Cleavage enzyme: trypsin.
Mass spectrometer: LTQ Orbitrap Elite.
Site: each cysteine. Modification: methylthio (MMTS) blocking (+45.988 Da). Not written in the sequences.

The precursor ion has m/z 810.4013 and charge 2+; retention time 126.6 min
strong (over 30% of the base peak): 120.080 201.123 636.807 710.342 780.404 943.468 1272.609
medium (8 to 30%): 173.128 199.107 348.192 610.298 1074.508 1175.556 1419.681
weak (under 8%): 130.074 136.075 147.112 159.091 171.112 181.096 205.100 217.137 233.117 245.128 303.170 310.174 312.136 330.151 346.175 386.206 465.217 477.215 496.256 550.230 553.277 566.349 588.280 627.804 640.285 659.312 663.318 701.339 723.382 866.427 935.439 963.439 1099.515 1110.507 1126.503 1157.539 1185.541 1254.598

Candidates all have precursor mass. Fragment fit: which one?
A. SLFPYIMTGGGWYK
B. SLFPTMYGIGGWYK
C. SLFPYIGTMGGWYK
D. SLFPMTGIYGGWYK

Option B, SLFPTMYGIGGWYK. Matched b and y ions per candidate: 13 for A, 17 for B, 13 for C and 14 for D.

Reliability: very high
Ion assignments: immonium F = 120.080; immonium Y = 136.075; y1 = 147.112; immonium W = 159.091; internal-GI = 171.112; a2 = 173.128; internal-PT-H2O = 181.096; internal-PT = 199.107; b2 = 201.123; internal-FP = 245.128; y2 = 310.174; internal-PTM-H2O = 312.136; internal-PTM = 330.151; internal-FPT = 346.175; b3 = 348.192; internal-MYGI = 465.217; internal-FPTM = 477.215; y3 = 496.256; internal-PTMYG = 550.230; y4 = 553.277; y10^2+ = 588.280; y5 = 610.298; y11-H2O^2+ = 627.804; y11^2+ = 636.807; internal-PTMYGI = 663.318; y12-H2O^2+ = 701.339; y12^2+ = 710.342; y6 = 723.382; y7 = 780.404; y8 = 943.468; y9 = 1074.508; y10-H2O = 1157.539; y10 = 1175.556; y11-H2O = 1254.598; y11 = 1272.609; y12 = 1419.681